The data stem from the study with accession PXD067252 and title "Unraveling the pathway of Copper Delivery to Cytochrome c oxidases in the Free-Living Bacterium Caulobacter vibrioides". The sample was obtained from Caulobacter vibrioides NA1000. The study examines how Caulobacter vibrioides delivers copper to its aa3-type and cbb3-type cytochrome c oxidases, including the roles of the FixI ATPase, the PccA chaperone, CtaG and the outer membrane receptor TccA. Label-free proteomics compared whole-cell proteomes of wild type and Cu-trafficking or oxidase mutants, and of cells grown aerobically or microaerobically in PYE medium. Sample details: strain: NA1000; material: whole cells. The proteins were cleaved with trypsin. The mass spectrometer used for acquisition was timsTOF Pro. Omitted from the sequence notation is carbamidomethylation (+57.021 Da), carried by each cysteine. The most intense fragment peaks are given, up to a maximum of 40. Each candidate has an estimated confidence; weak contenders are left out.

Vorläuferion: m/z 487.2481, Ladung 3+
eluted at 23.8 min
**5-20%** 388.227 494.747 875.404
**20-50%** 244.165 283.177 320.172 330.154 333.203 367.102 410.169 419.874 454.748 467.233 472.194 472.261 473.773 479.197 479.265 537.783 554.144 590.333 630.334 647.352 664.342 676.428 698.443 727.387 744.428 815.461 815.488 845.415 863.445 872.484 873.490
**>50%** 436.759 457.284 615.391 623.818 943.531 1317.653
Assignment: AAAGDMAGAEQALRK (confidence 99%)
Elemental formula: C59H102N20O21S; Bond coverage: 9 of 14; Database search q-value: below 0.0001; Protein match: Cytochrome c-type biogenesis protein ccmI (CCNA_02850, A0A0H3CBP2); Residues: 166-180; Order not fixed by the main ion series: G4-D5, A12-K15
Ion assignments: y4++ = 244.165; y5+ +Q = 615.391; y6+ +E = 744.428; y7+ +A = 815.461; y8+ +G = 872.484; y8++ = 436.759; y9+ +A = 943.531; y9++ = 472.261; y10++ +M = 537.783; y12++ +GD = 623.818; y13+ +A = 1317.653